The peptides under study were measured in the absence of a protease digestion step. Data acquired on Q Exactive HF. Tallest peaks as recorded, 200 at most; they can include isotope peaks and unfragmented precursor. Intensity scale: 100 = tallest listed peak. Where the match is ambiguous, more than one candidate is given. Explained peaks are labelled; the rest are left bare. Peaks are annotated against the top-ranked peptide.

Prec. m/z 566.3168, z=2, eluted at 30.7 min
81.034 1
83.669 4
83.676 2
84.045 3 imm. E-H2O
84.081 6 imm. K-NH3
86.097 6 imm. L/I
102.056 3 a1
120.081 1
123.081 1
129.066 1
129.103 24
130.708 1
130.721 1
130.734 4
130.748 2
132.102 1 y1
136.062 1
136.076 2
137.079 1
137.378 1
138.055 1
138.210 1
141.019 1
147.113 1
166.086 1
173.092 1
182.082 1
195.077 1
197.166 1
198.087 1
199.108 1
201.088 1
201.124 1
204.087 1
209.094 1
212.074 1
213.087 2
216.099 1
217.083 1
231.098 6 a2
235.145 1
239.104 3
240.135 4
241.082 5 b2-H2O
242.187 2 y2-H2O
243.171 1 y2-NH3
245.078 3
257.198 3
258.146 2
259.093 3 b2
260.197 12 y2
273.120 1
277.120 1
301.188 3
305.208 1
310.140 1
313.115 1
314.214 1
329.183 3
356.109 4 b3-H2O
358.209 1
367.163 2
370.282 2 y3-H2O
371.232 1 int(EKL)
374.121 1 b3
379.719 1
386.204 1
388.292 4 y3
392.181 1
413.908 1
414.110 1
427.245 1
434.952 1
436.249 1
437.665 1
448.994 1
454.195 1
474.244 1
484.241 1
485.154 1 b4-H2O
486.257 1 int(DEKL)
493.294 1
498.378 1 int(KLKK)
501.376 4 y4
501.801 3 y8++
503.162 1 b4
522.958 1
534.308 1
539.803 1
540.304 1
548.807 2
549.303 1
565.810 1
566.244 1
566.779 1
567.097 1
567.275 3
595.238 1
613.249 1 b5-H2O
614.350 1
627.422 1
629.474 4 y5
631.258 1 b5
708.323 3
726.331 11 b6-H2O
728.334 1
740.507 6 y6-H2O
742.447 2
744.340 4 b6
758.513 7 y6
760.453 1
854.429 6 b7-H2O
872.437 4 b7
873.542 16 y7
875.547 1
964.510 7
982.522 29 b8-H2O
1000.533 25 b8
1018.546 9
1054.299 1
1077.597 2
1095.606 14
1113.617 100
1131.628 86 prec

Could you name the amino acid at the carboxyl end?
Leucine or isoleucine, symbol L/I.

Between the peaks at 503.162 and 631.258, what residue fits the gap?
The gap comes to 128.096. The residue that fits is lysine (K), residue mass 128.095.

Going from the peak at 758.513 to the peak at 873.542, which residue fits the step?
Peak-to-peak difference 115.029; matches aspartate (D), residue mass 115.027.

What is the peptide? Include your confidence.
EEDEKLKKL, 99%

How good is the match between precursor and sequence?
We calculate m/z 566.3164, so the error is +0.7 ppm.

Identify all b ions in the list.
b2, b3, b4, b5, b6, b7 and b8.